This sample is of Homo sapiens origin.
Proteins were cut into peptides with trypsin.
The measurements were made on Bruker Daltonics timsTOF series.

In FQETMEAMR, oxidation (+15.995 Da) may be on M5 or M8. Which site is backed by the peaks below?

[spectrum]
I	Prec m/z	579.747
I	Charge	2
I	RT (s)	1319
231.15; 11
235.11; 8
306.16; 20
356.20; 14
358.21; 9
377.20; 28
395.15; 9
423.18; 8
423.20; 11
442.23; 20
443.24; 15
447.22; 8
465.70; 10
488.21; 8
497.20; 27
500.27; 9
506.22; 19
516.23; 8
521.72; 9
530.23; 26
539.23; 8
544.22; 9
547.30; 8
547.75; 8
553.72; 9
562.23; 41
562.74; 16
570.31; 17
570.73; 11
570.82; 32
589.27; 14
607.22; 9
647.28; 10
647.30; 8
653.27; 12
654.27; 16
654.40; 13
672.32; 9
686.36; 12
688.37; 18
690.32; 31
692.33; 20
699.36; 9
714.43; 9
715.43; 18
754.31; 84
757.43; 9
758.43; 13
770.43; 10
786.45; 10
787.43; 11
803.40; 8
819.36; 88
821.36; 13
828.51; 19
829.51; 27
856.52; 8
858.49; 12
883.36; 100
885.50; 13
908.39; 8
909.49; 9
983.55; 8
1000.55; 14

y2 at 306.16 and y3 at 377.20: consistent with M5, not with M8. The site is M5: FQETM[Oxidation]EAMR.

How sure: firm, 98%
Labelled peaks: y2 = 306.16, y3 = 377.20, y6 = 754.31, y7 = 883.36, b4 = 506.22, b5 = 653.27, y7-CH4SO = 819.36, b4-H2O = 488.21, p-CH4SO^2 = 547.75